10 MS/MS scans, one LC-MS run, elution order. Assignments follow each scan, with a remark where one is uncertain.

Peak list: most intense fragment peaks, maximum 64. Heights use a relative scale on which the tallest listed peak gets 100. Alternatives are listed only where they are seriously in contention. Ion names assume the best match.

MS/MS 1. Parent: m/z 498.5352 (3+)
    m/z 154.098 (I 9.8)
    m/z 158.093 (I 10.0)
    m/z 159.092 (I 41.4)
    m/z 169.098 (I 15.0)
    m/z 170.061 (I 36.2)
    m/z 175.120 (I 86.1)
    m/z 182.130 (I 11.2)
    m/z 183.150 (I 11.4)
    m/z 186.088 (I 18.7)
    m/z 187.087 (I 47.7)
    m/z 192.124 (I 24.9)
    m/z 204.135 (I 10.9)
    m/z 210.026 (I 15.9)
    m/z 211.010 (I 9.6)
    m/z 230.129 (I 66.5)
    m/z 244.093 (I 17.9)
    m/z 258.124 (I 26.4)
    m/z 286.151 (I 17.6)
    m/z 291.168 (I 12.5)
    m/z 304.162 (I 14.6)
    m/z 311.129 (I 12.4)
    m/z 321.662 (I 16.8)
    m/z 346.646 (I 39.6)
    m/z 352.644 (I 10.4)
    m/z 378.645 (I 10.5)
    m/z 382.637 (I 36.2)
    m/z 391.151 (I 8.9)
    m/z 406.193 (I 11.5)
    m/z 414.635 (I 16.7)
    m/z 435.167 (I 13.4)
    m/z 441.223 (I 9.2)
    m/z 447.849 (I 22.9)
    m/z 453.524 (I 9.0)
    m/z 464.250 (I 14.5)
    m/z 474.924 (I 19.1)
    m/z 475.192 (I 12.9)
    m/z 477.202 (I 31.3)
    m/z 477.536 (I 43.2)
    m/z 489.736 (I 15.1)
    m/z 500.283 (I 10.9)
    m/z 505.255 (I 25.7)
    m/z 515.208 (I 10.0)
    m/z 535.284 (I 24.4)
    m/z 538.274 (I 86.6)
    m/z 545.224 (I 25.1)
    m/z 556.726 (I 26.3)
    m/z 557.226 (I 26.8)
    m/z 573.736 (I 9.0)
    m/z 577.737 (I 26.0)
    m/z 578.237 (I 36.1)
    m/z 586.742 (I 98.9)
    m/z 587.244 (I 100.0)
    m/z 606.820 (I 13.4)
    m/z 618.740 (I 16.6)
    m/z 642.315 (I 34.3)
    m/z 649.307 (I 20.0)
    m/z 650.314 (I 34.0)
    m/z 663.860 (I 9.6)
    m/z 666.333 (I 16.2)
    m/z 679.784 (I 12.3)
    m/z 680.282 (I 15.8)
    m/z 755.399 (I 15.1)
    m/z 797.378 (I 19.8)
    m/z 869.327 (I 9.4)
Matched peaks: 158.093 y_1-NH3, 159.092 W immonium, 175.120 y_1, 230.129 a_2, 258.124 b_2, 286.151 y_2-H2O, 304.162 y_2, 441.223 y_3, 477.202 p-CH4SO³⁺, 477.536 p-CH4SO³⁺ iso1, 538.274 y_4, 545.224 y_9²⁺, 586.742 y_10-CH4SO²⁺, 587.244 y_10-CH4SO²⁺ iso1, 618.740 y_10²⁺, 649.307 y_5-NH3, 666.333 y_5
Matches:
- AWM(ox)AAQDQPHER with a calcium ion in place of two protons (+37.947 Da); the site is not settled [good, 90%]
Protein match: Photosystem II D2 protein (psbD, P06007) | Position in protein: 327-338 | Species: Chlamydomonas reinhardtii

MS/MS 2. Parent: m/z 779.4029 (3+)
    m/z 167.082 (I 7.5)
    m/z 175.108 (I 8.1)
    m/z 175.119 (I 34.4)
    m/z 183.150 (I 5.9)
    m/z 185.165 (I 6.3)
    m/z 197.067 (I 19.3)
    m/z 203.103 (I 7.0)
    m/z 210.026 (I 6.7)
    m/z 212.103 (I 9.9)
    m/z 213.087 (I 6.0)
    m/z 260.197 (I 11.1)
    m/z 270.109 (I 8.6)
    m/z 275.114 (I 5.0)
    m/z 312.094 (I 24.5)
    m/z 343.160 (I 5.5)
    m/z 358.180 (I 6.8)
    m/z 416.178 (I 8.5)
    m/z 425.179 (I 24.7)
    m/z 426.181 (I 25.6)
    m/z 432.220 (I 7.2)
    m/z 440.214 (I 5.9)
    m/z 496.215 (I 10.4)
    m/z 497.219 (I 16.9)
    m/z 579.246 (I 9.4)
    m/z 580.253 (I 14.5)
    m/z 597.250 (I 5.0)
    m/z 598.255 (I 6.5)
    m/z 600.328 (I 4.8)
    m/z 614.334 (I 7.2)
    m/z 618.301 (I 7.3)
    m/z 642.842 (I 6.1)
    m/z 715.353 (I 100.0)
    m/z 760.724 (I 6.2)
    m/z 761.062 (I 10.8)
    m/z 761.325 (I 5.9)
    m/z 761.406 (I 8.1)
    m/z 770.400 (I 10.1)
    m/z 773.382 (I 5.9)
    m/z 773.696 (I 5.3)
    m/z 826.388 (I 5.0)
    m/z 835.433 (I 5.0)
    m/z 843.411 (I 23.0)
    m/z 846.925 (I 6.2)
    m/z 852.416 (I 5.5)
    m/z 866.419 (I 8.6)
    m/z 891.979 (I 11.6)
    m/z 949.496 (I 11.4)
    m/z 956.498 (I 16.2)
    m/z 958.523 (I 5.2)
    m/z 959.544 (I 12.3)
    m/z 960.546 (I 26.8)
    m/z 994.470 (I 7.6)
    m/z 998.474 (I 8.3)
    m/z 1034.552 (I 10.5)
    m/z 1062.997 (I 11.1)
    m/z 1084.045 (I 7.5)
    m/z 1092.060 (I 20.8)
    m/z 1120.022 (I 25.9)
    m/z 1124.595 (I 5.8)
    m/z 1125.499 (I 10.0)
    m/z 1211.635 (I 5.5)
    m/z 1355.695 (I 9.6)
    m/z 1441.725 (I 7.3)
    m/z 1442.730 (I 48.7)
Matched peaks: 175.119 y_1, 343.160 int. NDI, 358.180 y_5²⁺, 432.220 y_3, 618.301 y_4, 715.353 y_5, 826.388 y_6-NH3, 835.433 y_13²⁺, 843.411 y_6, 891.979 y_14²⁺, 949.496 y_15²⁺, 956.498 y_7, 1034.552 y_17²⁺
Matches:
- GPNGLDLN(deam)KLKNDIQPWQER [tentative, 50%]
- GPNGLDLNKLKN(deam)DIQPWQER [tentative, 45%]
Localization is not certain.
Protein match: Photosystem II CP43 reaction center protein (psbC, P10898) | Position in protein: 359-378 | Species: Chlamydomonas reinhardtii

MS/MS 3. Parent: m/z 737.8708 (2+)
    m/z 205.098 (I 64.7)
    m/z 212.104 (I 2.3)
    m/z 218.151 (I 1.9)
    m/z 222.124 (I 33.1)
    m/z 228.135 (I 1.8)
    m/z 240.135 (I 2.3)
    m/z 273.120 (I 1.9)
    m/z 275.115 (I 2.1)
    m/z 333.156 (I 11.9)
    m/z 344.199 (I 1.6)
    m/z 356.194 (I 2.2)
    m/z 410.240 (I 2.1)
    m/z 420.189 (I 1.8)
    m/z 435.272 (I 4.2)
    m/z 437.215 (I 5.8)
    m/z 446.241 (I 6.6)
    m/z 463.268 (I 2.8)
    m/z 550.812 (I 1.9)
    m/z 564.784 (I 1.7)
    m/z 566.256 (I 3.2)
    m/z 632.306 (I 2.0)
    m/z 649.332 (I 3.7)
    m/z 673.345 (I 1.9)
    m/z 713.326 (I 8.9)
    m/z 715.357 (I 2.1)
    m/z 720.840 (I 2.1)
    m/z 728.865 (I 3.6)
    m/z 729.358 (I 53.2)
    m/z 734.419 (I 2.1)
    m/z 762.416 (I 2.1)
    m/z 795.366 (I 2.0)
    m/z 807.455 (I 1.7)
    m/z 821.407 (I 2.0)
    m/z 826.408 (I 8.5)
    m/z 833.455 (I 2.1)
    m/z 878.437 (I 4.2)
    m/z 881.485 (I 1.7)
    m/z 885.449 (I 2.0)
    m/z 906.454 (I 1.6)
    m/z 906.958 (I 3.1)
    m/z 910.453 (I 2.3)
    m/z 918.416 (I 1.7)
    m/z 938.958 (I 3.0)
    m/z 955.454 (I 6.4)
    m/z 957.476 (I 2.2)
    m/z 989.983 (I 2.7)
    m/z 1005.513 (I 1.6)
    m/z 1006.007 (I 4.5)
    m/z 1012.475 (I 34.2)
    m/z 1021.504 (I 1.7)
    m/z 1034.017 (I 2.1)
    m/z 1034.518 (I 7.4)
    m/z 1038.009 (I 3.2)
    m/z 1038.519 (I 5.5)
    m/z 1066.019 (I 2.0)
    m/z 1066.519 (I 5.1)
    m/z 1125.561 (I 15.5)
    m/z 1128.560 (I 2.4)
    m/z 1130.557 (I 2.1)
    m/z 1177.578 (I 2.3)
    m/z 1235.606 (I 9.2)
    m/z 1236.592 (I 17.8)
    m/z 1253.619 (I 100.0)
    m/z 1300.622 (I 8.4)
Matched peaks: none
Matches: unidentified

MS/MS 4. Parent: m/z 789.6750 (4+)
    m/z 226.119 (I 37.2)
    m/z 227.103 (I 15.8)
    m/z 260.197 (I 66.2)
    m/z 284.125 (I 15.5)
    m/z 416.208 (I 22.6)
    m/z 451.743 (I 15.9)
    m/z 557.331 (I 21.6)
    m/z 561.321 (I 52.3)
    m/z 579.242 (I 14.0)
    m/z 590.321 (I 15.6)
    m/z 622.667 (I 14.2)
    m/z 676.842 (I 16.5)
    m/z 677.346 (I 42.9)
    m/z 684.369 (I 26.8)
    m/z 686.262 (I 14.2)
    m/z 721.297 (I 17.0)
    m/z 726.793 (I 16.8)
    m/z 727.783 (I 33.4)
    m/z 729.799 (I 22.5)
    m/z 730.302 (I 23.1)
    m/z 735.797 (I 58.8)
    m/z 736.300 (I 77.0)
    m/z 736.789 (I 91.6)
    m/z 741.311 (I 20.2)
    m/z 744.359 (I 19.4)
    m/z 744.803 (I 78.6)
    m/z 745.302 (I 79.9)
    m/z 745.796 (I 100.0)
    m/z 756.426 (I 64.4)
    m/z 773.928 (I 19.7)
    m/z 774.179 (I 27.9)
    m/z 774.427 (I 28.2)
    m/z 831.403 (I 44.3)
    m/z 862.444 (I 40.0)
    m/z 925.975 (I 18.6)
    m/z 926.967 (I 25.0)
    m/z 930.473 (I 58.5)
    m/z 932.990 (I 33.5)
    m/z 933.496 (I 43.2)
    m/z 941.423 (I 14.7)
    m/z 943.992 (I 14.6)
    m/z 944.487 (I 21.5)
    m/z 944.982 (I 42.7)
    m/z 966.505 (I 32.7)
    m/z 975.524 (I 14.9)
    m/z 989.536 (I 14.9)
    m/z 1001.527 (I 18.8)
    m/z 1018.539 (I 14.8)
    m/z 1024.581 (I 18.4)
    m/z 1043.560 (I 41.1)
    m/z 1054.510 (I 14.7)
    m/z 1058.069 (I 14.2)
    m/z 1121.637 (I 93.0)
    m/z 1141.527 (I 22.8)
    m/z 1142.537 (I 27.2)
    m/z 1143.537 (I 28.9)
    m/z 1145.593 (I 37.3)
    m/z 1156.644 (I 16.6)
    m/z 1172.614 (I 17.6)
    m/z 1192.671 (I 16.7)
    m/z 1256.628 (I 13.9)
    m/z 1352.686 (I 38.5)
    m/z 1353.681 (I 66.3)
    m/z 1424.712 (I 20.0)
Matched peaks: 260.197 y_2, 284.125 b_3-NH3, 416.208 b_8²⁺, 557.331 y_5, 561.321 y_10²⁺, 684.369 b_7, 831.403 b_8, 925.975 b_17²⁺, 930.473 b_9, 943.992 y_17²⁺, 944.487 y_17²⁺ iso1, 944.982 y_17²⁺ iso2, 1024.581 y_9, 1043.560 b_10, 1121.637 y_10, 1156.644 b_11, 1192.671 y_11
Matches:
- KGDLNVGM(ox)VLILPEGFELAPPDRVPAEIK plus a sodium ion in place of a proton (+21.982 Da), site not determined [tentative, 40%]

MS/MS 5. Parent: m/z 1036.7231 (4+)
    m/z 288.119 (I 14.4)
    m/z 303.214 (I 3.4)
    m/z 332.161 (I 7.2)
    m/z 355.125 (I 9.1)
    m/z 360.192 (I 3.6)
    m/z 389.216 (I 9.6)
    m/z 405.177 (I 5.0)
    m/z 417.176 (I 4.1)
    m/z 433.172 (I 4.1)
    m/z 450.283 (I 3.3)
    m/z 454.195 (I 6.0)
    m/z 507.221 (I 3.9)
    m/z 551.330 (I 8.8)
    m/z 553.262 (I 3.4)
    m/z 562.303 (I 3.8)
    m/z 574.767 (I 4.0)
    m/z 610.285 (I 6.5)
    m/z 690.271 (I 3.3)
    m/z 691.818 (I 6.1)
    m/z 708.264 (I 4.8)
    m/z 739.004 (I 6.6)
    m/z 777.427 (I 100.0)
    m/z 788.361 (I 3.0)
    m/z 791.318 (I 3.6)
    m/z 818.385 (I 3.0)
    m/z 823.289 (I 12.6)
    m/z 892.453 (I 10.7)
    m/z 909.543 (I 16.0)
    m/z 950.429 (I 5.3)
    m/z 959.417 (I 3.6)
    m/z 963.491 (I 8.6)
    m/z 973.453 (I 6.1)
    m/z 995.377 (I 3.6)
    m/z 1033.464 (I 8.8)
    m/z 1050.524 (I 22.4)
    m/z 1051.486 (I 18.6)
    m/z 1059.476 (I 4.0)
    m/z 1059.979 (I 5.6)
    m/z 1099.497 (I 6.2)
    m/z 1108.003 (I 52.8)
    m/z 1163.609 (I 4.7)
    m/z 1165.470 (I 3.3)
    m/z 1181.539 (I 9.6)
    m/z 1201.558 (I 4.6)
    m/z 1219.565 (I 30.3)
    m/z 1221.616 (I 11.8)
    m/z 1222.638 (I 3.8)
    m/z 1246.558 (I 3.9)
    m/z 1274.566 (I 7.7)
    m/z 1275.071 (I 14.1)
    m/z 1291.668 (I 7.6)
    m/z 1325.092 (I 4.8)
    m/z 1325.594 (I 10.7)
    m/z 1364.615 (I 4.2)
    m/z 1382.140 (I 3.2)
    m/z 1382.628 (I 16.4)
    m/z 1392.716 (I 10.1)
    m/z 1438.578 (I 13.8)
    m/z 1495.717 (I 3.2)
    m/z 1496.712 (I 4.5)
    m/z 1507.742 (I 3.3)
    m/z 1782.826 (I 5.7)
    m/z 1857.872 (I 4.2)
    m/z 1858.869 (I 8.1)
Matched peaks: 288.119 int. TGE, 303.214 y_2, 332.161 int. PFS, 389.216 y_6²⁺, 417.176 int. FPGD, 433.172 int. PGDY, 450.283 y_3, 551.330 y_4, 562.303 b_5, 708.264 int. PGDYGW(diox), 739.004 y_20³⁺, 777.427 y_6, 892.453 y_7, 950.429 b_9, 963.491 y_8, 973.453 y_17²⁺, 1033.464 b_10-H2O, 1050.524 y_9, 1059.476 y_19²⁺, 1059.979 y_19²⁺ iso1, 1099.497 y_20-NH3²⁺, 1108.003 y_20²⁺, 1163.609 y_10, 1181.539 y_21²⁺, 1201.558 b_12-H2O, 1219.565 b_12, 1274.566 y_23²⁺, 1275.071 y_23²⁺ iso1, 1291.668 y_12, 1325.092 y_24²⁺, 1325.594 y_24²⁺ iso1, 1364.615 b_13-H2O, 1382.628 b_13, 1392.716 y_13, 1495.717 b_14, 1496.712 b_14 iso1, 1507.742 y_14, 1782.826 b_17
Matches:
- FLGPFSEGDTPAYLTGEFPGDYGW(diox)DTAGLSADPETFKR [good, 85%]
Share of listed intensity explained: 73% | Cleavages seen: 21 of 37 | Residues whose order the peaks leave open: F1-F5, S6-D9, T10-A12, G16-E17, G20-D21, Y22-W24, A27-G28, P33-E34, K37-R38

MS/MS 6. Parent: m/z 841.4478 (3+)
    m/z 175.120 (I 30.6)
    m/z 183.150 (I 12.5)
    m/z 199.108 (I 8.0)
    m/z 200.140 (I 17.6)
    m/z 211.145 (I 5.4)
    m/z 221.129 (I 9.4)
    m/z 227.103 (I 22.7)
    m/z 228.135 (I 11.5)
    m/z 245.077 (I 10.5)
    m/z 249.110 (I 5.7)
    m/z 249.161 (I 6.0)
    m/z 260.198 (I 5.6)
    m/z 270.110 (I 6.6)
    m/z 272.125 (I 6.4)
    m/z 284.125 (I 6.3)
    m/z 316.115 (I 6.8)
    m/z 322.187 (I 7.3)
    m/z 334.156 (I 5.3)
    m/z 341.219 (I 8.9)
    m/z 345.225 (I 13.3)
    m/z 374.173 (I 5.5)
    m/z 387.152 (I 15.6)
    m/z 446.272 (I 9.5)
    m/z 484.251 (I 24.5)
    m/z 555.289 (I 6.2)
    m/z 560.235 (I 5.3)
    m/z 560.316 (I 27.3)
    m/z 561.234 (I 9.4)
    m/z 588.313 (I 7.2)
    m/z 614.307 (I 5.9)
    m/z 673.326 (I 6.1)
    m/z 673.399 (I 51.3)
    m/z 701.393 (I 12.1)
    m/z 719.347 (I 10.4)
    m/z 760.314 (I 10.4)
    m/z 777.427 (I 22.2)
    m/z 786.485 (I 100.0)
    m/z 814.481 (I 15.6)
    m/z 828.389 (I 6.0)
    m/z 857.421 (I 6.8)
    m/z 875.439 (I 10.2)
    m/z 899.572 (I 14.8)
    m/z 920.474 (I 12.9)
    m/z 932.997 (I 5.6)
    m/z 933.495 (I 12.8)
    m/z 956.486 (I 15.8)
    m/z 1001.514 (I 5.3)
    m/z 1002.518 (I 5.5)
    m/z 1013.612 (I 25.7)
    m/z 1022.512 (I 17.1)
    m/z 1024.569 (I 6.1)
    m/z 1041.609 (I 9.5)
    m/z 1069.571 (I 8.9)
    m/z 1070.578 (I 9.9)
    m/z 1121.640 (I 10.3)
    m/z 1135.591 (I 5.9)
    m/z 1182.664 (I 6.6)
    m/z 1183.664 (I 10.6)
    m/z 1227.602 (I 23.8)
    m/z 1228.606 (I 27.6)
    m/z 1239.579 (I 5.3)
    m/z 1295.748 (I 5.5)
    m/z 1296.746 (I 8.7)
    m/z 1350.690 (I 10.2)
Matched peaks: none
Matches: unidentified

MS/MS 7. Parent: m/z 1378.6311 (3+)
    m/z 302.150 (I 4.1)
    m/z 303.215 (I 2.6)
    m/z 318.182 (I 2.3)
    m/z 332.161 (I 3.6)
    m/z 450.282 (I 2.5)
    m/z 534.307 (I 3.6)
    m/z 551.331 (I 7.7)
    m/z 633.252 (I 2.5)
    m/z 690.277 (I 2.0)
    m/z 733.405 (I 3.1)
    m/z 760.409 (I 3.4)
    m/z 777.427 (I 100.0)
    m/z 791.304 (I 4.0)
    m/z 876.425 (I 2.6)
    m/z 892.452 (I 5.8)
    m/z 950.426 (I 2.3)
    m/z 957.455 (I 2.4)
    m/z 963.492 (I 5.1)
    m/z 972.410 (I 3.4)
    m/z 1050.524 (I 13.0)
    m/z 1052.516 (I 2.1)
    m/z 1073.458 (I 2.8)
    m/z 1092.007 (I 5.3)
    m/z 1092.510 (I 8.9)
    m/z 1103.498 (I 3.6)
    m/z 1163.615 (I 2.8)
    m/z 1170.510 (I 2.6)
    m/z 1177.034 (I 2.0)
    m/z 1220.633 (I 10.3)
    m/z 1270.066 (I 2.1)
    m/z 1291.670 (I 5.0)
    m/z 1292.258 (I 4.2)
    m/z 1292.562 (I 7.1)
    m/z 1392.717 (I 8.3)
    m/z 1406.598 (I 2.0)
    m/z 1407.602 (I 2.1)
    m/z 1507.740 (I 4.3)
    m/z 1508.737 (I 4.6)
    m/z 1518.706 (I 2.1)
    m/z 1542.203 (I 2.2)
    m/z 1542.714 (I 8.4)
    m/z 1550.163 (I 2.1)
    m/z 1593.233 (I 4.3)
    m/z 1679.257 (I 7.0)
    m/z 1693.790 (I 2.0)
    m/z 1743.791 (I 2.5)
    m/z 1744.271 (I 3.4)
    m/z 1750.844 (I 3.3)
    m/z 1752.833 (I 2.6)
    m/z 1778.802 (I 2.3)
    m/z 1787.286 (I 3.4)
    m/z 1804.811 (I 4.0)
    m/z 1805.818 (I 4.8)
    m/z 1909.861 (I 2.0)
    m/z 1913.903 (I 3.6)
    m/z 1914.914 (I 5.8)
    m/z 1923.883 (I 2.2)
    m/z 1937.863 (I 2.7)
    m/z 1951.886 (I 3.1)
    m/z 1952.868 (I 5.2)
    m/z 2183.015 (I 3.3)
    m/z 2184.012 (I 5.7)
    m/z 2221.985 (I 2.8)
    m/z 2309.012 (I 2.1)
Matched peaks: 302.150 int. GPF, 303.215 y_2, 318.182 b_3, 332.161 int. PFS, 450.282 y_3, 534.307 y_4-NH3, 551.331 y_4, 633.252 int. PFSEGD, 760.409 y_6-NH3, 777.427 y_6, 892.452 y_7, 950.426 b_9, 957.455 y_17²⁺, 963.492 y_8, 1050.524 y_9, 1092.007 y_20²⁺, 1092.510 y_20²⁺ iso1, 1163.615 y_10, 1220.633 y_11, 1291.670 y_12, 1392.717 y_13, 1507.740 y_14, 1508.737 y_14 iso1, 1542.203 y_28²⁺, 1750.844 y_16, 1804.811 b_17, 1805.818 b_17 iso1, 1913.903 y_17, 1914.914 y_17 iso1, 1923.883 a_18, 1951.886 b_18, 2183.015 y_20, 2184.012 y_20 iso1
Matches:
- FLGPFSEGDTPAYLTGEFPGDYGWDTAGLSADPETFKR with a sodium ion in place of a proton (+21.982 Da); the site is not settled [good, 90%]

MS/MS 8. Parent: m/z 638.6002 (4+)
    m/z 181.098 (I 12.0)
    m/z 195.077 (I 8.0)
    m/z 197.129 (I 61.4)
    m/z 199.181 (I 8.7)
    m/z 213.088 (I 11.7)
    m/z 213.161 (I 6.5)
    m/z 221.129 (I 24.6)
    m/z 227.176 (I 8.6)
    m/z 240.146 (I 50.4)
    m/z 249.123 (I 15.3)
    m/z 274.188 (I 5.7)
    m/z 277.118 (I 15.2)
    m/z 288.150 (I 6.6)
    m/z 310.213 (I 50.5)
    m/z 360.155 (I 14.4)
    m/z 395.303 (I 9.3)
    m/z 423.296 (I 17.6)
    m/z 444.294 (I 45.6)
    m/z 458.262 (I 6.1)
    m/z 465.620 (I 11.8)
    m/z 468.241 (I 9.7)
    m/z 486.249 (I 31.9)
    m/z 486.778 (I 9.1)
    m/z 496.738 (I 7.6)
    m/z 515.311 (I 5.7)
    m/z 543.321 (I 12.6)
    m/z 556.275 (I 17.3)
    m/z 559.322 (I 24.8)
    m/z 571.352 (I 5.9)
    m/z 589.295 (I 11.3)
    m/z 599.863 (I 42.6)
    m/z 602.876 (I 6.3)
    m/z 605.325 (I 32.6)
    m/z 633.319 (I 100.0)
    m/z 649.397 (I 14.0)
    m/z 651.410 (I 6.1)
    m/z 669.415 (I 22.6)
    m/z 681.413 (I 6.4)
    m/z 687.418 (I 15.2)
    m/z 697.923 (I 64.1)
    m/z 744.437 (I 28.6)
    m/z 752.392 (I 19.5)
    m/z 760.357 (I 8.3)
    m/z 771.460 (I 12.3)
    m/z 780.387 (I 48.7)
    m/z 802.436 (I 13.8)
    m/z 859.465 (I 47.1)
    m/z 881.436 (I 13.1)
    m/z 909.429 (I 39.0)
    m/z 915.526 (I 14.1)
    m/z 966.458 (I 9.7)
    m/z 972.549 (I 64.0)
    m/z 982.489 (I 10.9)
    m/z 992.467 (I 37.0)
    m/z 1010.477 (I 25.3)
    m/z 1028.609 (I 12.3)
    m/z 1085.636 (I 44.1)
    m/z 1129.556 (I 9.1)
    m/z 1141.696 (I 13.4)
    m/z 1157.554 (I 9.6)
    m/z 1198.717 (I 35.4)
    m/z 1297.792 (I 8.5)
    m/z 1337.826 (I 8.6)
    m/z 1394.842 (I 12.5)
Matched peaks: 197.129 int. PV, 199.181 int. LL-CO, 213.161 int. VL, 221.129 int. TF-CO, 227.176 int. LL, 249.123 int. TF, 274.188 y_2, 277.118 int. FE, 288.150 b_2, 310.213 int. PVL, 423.296 int. PVLL, 444.294 y_4, 465.620 y_12³⁺, 468.241 b_4-H2O, 486.249 b_4, 486.778 y_8²⁺, 496.738 b_8-H2O²⁺, 543.321 y_9²⁺, 559.322 y_5, 599.863 y_10²⁺, 605.325 a_5, 633.319 b_5, 649.397 y_11²⁺, 651.410 int. PVLLLD, 697.923 y_12²⁺, 744.437 y_6, 752.392 a_6, 771.460 y_13²⁺, 780.387 b_6, 859.465 y_7, 881.436 a_7, 909.429 b_7, 972.549 y_8, 982.489 a_8, 992.467 b_8-H2O, 1010.477 b_8, 1085.636 y_9, 1129.556 a_9, 1157.554 b_9, 1198.717 y_10, 1297.792 y_11, 1394.842 y_12
Matches:
- RMPTFFETFPVLLLDK(cam)DGIVR [tentative, 60%]
- RMPTFFETFPVLLLD(cam)KDGIVR [speculative, 10%]
Localization is not certain.

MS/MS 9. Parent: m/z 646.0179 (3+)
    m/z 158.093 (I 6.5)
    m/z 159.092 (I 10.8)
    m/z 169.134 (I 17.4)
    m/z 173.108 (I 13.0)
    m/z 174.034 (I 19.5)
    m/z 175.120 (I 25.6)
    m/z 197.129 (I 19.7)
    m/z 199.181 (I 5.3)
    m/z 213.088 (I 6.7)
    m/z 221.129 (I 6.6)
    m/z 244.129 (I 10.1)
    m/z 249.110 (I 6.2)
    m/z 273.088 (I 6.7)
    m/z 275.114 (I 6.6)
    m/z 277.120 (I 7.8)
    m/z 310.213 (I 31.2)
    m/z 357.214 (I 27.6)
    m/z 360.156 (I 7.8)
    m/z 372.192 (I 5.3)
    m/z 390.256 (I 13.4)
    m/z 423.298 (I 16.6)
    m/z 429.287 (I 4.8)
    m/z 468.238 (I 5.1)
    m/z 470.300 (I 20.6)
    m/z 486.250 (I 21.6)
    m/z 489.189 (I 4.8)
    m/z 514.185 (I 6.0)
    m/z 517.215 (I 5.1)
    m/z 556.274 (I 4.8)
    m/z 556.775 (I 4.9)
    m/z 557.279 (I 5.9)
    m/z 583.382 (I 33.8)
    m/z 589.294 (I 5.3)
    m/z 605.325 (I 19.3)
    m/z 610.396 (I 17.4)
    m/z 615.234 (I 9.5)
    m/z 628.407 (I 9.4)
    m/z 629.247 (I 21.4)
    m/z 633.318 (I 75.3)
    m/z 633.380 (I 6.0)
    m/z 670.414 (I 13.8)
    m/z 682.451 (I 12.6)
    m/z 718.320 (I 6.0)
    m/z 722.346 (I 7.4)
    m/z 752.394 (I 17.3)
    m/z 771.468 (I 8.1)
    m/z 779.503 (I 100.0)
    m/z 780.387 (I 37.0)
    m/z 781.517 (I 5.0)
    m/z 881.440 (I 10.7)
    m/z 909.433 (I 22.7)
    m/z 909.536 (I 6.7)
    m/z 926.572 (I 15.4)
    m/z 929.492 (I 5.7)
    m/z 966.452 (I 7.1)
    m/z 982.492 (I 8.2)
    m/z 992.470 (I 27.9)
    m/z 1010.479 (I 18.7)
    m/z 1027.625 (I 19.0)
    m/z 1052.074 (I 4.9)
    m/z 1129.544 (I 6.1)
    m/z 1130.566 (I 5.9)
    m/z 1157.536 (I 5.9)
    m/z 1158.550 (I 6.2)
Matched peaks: 169.134 int. PV-CO, 197.129 int. PV, 244.129 y_2, 277.120 int. FE, 310.213 int. PVL, 357.214 y_3, 390.256 y_7²⁺, 423.298 int. PVLL, 468.238 b_4-H2O, 470.300 y_4, 486.250 b_4, 583.382 y_5, 605.325 a_5, 633.318 b_5, 682.451 y_6, 752.394 a_6, 779.503 y_7, 780.387 b_6, 881.440 a_7, 909.433 b_7, 926.572 y_8, 992.470 b_8-H2O, 1010.479 b_8, 1027.625 y_9, 1129.544 a_9, 1157.536 b_9
Matches:
- RMPTFFETFPVLLLD(-h2o)K [good, 90%]
Share of listed intensity explained: 66% | Cleavages seen: 11 of 15 | Protein match: Photosystem II CP47 reaction center protein (psbB, P37255) | Position in protein: 358-373 | Species: Chlamydomonas reinhardtii | Residues whose order the peaks leave open: R1-T4, D15-K16

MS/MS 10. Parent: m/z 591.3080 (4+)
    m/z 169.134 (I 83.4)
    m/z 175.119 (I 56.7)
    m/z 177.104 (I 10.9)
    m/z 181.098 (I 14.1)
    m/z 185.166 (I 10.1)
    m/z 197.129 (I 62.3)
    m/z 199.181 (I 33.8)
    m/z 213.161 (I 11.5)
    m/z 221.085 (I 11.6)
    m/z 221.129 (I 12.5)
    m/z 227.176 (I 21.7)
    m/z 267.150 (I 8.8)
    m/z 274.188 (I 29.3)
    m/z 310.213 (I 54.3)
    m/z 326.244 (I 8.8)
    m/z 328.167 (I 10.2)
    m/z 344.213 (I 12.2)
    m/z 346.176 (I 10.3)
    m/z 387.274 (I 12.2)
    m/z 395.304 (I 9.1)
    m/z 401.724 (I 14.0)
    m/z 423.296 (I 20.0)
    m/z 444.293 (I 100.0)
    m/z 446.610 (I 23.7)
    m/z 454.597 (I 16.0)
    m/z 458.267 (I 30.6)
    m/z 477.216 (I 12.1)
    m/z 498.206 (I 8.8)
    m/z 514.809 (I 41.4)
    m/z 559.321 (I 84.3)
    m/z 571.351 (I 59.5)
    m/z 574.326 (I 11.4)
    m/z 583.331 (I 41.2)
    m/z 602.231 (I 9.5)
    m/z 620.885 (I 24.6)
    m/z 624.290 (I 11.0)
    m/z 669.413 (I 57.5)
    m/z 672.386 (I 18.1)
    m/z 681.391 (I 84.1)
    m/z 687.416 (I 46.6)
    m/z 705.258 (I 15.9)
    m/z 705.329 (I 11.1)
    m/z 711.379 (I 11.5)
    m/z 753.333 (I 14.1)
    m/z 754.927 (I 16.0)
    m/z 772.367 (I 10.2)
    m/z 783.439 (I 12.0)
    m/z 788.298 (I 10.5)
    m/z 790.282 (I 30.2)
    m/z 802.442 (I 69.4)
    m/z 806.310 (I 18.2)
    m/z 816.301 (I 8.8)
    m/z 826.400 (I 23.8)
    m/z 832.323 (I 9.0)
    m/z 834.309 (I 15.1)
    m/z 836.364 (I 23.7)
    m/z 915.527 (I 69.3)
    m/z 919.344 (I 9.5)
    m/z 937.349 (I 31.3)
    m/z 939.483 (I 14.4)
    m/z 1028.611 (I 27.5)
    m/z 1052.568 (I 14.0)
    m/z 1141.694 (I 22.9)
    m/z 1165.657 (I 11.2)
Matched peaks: none
Matches: no peptide assigned

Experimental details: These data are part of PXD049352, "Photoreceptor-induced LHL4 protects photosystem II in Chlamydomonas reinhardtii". Source species: Chlamydomonas reinhardtii. The proteins underwent trypsin digestion. Source instrument: Orbitrap Exploris 480.